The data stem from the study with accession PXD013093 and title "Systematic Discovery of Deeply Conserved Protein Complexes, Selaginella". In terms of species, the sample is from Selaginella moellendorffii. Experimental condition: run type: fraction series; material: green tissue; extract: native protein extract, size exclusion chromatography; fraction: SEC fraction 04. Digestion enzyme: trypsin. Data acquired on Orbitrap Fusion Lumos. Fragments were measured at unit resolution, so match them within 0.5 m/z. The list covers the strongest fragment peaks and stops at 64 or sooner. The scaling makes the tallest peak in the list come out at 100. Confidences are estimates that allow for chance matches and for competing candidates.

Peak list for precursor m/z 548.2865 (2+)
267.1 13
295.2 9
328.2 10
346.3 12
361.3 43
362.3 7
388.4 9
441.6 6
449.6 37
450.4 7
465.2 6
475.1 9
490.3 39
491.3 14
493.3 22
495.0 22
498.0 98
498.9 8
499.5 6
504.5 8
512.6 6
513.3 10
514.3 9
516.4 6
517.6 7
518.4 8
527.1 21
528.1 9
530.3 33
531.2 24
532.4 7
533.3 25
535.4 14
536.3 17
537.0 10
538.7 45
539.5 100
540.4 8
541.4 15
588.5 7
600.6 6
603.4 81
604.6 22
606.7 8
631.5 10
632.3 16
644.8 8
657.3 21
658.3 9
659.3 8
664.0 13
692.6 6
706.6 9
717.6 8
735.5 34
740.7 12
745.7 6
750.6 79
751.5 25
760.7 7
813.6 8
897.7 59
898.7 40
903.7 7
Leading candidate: TPFFLEWR (prob. 99%)
Mass error: +3.2 ppm
Matched intensity: 58%
Bonds covered: 6 of 7
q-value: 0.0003
Measured neutral mass: 1094.558 Da
Residues the ladder does not order: W7-R8
Ions assigned: 361.3 (y2); 490.3 (y3); 603.4 (y4); 750.6 (y5); 897.7 (y6); 449.6 (y6^2); 498.0 (y7^2); 346.3 (b3); 493.3 (b4); 735.5 (b6); 328.2 (b3-H2O); 588.5 (b5-H2O); 717.6 (b6-H2O); 539.5 (precursor-H2O^2); 362.3 (y2 13C); 491.3 (y3 13C); 604.6 (y4 13C); 751.5 (y5 13C); 898.7 (y6 13C)